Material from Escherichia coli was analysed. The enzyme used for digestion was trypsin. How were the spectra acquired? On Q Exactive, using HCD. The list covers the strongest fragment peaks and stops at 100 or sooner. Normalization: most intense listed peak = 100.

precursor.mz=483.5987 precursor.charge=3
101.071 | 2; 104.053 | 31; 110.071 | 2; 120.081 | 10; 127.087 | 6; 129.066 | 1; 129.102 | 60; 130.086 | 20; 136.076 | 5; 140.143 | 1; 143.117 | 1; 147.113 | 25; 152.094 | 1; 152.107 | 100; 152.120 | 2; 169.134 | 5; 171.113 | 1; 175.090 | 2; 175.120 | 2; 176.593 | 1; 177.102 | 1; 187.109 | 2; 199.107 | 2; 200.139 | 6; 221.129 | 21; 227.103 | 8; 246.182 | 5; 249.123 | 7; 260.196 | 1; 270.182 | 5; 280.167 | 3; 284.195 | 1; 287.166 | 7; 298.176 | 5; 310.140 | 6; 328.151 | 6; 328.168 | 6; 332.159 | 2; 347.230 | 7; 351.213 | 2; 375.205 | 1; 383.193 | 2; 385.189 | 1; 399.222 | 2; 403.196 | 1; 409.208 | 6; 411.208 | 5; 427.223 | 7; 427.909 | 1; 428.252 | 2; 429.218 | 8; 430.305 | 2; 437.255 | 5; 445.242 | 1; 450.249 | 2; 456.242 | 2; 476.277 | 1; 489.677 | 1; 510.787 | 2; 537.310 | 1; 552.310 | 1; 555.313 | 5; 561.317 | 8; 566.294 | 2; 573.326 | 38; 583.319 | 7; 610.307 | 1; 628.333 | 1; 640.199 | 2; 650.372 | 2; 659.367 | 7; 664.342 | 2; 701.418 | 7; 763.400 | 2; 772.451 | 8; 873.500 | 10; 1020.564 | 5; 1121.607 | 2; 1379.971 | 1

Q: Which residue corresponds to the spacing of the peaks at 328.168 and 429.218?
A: Between the peaks lies a gap of 101.050, matching threonine (T), for which the residue mass is 101.048.

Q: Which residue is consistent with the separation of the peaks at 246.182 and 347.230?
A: Taking the difference yields 101.048, in agreement with threonine (T), residue mass 101.048.

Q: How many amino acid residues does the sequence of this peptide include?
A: The peptide has 12 residues.

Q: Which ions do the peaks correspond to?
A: 147.113 is y1, 246.182 is y2, 347.230 is y3, 476.277 is y4, 573.326 is y5, 287.166 is y5 2+, 701.418 is y6, 351.213 is y6 2+, 772.451 is y7, 873.500 is y8, 437.255 is y8 2+, 1020.564 is y9, 510.787 is y9 2+, 1121.607 is y10, 561.317 is y10 2+, 659.367 is y11 2+, 328.168 is b2, 429.218 is b3, 129.102 is y1-H2O, 130.086 is y1-NH3, 555.313 is y5-H2O, 428.252 is y8-H2O 2+, 552.310 is y10-H2O 2+, 650.372 is y11-H2O 2+, 411.208 is b3-H2O, 199.107 is int. PE-CO, 200.139 is int. AK, 221.129 is int. TF-CO, 227.103 is int. PE, 249.123 is int. TF, 270.182 is int. K[Crotonyl]T-CO, 280.167 is int. K[Crotonyl]T-H2O, 298.176 is int. K[Crotonyl]T, 310.140 is int. PET-H2O, 328.151 is int. PET, 445.242 is int. K[Crotonyl]TF, 456.242 is int. KPET, 104.053 is Imm-M, 120.081 is Imm-F

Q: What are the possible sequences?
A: MK[Crotonyl]TFTAKPETVK
Estimated confidence: secure

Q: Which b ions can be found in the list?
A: b2 and b3.

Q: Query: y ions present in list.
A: y1, y2, y3, y4, y5, y6, y7, y8, y9, y10 and y11.

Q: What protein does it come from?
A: Large ribosomal subunit protein uL13 (rplM, P0AA12), residues 1 to 12.

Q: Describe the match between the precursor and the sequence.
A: The theoretical m/z is 483.5988, which gives an error of -0.1 ppm.